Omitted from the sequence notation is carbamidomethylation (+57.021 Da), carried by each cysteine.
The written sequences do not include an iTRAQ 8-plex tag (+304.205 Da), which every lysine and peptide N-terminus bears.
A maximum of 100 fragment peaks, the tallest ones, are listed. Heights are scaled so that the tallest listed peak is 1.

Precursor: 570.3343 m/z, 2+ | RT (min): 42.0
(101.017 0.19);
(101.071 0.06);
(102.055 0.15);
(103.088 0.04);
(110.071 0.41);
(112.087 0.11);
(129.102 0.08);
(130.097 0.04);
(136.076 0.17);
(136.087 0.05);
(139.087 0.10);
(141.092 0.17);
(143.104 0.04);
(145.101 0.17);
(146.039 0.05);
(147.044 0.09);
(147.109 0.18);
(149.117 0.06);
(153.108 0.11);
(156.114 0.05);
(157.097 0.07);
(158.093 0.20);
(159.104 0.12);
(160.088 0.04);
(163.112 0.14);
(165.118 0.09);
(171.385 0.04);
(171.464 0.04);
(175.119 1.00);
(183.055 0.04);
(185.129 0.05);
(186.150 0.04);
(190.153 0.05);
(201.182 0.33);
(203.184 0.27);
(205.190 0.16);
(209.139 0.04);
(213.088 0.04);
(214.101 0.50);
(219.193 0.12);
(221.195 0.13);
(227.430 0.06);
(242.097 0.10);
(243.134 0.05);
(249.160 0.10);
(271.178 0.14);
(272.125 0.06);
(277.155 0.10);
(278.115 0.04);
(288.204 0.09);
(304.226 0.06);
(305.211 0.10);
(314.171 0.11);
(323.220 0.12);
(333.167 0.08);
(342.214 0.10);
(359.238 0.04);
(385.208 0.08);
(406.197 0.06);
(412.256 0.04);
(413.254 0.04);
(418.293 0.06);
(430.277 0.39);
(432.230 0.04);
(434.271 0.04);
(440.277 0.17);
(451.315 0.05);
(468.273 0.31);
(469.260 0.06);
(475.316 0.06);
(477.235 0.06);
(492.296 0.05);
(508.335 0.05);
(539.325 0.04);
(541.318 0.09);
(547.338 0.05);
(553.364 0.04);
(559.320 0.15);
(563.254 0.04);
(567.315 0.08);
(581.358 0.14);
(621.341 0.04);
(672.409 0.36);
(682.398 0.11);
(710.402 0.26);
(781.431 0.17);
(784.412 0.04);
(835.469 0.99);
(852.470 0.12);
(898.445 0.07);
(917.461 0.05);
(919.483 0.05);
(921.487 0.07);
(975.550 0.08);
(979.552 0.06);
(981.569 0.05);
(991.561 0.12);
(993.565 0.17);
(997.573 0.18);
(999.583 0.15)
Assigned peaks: 175.119 y1; 288.204 y2; 359.238 y3; 430.277 y4; 559.320 y5; 672.409 y6; 468.273 b1; 581.358 b2; 710.402 b3; 781.431 b4; 852.470 b5; 158.093 y1-NH3; 271.178 y2-NH3; 342.214 y3-NH3; 413.254 y4-NH3; 541.318 y5-H2O; 440.277 a1; 553.364 a2; 682.398 a3; 272.125 int EAA; 314.171 int LEA; 385.208 int LEAA; 102.055 Imm-E; 112.087 Imm-R-NH3; 136.076 Imm-Y; 305.211 whole tag
Proposed sequence: YLEAAIR
Est. probability: 60%
Not ruled out: YLEAALR (confidence 30%); YIEAAIR (confidence 5%)
Mass alone cannot separate the I and L versions.
Observed mass: 1138.654 Da

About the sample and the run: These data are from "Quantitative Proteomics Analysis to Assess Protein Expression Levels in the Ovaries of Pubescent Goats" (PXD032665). The sample analysed here came from Capra hircus. Conditions of this sample: strain: Anhui white goat; material: ovary; itraq mix: prepubertal and pubertal ovaries. Protease: trypsin. The spectra were recorded on Q Exactive HF.